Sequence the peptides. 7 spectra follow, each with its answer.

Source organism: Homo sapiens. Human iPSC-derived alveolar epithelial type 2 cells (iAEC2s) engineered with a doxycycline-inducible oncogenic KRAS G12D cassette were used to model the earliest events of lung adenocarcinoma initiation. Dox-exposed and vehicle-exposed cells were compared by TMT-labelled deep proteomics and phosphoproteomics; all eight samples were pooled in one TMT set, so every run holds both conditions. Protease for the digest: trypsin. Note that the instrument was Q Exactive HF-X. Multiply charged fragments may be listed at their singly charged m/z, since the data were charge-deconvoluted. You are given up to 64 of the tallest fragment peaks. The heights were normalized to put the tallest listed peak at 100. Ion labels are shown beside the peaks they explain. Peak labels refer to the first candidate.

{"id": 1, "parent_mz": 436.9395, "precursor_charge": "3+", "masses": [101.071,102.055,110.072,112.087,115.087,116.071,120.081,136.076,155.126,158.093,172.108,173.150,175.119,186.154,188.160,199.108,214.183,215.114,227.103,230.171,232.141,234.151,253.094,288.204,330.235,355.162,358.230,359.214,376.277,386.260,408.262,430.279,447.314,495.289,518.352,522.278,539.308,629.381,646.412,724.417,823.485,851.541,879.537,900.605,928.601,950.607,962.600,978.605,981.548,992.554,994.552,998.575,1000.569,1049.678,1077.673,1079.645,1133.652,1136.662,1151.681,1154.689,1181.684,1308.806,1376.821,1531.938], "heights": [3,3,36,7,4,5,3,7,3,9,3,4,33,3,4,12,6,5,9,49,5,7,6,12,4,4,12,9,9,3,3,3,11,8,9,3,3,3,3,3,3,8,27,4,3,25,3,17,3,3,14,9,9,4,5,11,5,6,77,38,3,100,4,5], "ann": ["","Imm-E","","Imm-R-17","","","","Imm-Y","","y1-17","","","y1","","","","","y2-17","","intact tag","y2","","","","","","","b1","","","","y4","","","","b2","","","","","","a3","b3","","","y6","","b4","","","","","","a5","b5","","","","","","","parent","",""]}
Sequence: (+229.16)-EYK(+229.16)VVGR
Confidence: 0.99
Other candidates: n/a
Mods: a TMT 6/10/11-plex tag on the N-terminus and a TMT 6/10/11-plex tag on K3
Formula: C54[13C]8H103N13[15N]2O15
Share of listed intensity explained: 45%
Protein's organism: Homo sapiens

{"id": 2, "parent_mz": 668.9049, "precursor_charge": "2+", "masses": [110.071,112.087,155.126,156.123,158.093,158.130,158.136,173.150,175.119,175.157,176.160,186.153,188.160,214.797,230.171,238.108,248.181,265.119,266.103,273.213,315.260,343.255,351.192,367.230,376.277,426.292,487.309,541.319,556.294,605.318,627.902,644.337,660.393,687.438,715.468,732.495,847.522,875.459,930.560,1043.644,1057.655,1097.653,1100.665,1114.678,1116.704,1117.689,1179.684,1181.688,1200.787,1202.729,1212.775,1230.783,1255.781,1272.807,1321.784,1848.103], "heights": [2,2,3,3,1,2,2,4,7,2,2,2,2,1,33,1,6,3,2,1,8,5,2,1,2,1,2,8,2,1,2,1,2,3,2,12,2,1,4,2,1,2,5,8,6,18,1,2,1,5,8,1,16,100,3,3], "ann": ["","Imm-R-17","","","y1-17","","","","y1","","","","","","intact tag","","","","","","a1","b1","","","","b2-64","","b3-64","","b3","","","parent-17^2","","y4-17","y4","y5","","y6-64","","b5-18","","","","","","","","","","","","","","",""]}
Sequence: (+229.16)-LM(+15.99)DIK(+229.16)SR
Confidence: 0.90
Other candidates: n/a
Mods: a TMT 6/10/11-plex tag on the N-terminus, oxidation on M2 and a TMT 6/10/11-plex tag on K5
Formula: C52[13C]8H107N13[15N]2O16S
Share of listed intensity explained: 27%
Protein's organism: Homo sapiens

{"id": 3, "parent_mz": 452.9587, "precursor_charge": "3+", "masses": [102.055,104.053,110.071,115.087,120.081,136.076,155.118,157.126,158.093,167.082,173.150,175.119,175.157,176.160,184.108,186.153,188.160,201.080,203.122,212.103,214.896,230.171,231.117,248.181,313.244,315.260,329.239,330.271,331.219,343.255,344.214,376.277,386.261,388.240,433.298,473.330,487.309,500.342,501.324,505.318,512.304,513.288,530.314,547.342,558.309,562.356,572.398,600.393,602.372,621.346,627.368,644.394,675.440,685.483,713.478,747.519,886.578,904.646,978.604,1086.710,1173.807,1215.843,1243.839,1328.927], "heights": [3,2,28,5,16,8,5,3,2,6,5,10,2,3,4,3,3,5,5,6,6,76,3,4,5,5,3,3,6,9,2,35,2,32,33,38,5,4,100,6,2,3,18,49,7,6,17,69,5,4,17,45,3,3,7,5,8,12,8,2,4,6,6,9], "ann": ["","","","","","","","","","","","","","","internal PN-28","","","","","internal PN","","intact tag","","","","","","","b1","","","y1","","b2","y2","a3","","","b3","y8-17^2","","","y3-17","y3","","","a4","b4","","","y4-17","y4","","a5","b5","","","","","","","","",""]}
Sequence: (+229.16)-TGIVLPNGK(+229.16)
Confidence: 0.99
Other candidates: n/a
Mods: a TMT 6/10/11-plex tag on the N-terminus and a TMT 6/10/11-plex tag on K9
Formula: C56[13C]8H111N13[15N]2O16
Share of listed intensity explained: 69%
Protein's organism: Homo sapiens

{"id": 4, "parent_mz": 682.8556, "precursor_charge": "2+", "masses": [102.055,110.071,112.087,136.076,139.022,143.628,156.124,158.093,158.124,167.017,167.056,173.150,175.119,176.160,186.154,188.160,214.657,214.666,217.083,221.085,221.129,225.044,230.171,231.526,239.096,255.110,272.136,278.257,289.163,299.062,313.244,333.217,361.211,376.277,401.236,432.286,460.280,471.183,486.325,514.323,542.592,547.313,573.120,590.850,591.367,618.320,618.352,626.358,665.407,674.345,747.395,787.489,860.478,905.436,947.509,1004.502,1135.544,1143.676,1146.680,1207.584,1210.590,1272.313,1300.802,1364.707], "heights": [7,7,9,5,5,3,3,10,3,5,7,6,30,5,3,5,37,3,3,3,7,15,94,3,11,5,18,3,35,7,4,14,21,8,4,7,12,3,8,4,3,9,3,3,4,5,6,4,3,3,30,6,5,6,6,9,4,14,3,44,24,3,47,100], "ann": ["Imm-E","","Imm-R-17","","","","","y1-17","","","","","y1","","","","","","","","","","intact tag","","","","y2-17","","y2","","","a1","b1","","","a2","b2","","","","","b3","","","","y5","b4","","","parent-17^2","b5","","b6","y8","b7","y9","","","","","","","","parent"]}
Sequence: (+229.16)-MVSAEISENR
Confidence: 0.99
Other candidates: n/a
Mods: a TMT 6/10/11-plex tag on the N-terminus
Formula: C53[13C]4H98N15[15N]O20S
Share of listed intensity explained: 55%
Protein's organism: Homo sapiens

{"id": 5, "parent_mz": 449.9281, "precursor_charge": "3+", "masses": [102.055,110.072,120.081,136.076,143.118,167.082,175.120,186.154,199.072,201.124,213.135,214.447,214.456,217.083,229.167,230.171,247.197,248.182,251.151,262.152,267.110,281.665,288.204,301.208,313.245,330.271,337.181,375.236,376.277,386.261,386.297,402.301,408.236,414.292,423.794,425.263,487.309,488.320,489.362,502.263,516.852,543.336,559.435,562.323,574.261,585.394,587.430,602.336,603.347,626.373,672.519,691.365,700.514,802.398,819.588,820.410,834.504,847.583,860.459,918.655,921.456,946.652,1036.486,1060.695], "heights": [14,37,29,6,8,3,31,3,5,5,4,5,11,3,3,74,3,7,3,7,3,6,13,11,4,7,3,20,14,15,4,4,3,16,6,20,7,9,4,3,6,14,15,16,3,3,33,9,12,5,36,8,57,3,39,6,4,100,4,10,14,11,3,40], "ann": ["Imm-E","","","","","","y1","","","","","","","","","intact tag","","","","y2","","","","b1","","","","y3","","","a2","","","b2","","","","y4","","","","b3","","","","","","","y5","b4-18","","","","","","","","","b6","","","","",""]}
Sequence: (+229.16)-AIETTDIISR
Confidence: 0.99
Other candidates: n/a
Mods: a TMT 6/10/11-plex tag on the N-terminus
Formula: C55[13C]4H103N14[15N]O20
Share of listed intensity explained: 25%
Protein's organism: Homo sapiens

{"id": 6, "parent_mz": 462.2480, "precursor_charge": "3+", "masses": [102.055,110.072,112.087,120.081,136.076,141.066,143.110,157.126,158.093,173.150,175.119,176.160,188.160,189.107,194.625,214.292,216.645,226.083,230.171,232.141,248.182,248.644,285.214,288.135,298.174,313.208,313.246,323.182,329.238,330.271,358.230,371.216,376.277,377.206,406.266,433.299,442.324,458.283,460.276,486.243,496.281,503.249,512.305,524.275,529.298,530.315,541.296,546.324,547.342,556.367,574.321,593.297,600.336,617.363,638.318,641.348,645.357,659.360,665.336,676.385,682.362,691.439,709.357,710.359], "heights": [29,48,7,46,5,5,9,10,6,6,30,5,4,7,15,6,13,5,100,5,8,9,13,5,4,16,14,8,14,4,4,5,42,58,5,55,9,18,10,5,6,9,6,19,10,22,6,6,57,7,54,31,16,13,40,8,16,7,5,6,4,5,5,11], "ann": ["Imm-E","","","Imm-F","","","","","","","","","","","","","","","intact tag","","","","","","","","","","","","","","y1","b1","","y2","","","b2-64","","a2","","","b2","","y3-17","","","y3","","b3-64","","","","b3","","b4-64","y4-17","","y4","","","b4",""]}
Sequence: (+229.16)-M(+15.99)FNAENGK(+229.16)
Confidence: 0.99
Other candidates: n/a
Mods: a TMT 6/10/11-plex tag on the N-terminus, oxidation on M1 and a TMT 6/10/11-plex tag on K8
Formula: C54[13C]8H99N13[15N]2O18S
Share of listed intensity explained: 55%
Protein's organism: Homo sapiens

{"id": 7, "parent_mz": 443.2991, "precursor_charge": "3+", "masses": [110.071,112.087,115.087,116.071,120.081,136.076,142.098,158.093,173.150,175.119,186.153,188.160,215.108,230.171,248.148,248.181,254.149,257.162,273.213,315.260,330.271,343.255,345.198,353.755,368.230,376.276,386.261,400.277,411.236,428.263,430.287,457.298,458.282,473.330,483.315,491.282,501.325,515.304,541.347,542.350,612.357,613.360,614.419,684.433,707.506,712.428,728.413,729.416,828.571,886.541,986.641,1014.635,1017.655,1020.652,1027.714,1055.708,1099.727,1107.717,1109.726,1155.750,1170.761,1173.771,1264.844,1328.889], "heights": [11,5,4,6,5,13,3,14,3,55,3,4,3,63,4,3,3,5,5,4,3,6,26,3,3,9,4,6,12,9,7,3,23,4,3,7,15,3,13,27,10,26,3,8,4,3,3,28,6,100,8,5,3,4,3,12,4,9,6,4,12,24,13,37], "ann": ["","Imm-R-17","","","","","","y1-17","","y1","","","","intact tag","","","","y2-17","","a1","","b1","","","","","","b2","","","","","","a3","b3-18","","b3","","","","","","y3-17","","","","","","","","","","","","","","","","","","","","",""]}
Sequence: (+229.16)-IGTPVK(+229.16)VR
Confidence: 0.85
Other candidates: none of these (prob. 0.15)
Mods: a TMT 6/10/11-plex tag on the N-terminus and a TMT 6/10/11-plex tag on K6
Formula: C55[13C]8H112N14[15N]2O14
Share of listed intensity explained: 24%
Protein's organism: Homo sapiens